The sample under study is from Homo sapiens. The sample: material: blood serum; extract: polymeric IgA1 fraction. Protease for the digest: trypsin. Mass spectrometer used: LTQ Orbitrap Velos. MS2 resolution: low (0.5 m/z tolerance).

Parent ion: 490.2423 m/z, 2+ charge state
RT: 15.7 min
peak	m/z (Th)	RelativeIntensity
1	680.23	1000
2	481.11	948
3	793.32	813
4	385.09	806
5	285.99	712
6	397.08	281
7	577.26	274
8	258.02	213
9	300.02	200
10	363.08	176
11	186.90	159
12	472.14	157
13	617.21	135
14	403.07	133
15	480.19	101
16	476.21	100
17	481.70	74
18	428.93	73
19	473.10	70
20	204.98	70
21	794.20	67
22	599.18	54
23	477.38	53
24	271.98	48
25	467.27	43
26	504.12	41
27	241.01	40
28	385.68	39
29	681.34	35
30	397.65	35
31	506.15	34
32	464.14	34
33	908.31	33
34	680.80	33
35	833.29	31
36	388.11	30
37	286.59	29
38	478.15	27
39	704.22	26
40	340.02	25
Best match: ADICTLSEK
P(correct): 99%
Molecular formula: C40H70N10O16S; Monoisotopic mass: 978.4692 Da; Share of listed intensity explained: 76%; Backbone bonds with an ion: 8 of 8; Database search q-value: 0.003; Protein's organism: Homo sapiens; Observed mass: 978.470 Da; Residues the ladder does not order: none
Labelled peaks: y_3+ (363.08) | y_4+ (476.21) | y_5+ (577.26) | y_6+ (680.23) | y_7+ (793.32) | y_7++ (397.08) | y_8+ (908.31) | b_2+ (186.90) | b_3+ (300.02) | b_4+ (403.07) | b_5+ (504.12) | b_6+ (617.21) | b_7+ (704.22) | b_8+ (833.29) | y_2-H2O+ (258.02) | b_4-H2O+ (385.09) | b_6-H2O+ (599.18) | a_3+ (271.98) | parent-H2O++ (481.11) | y_7+ M+1 (794.20)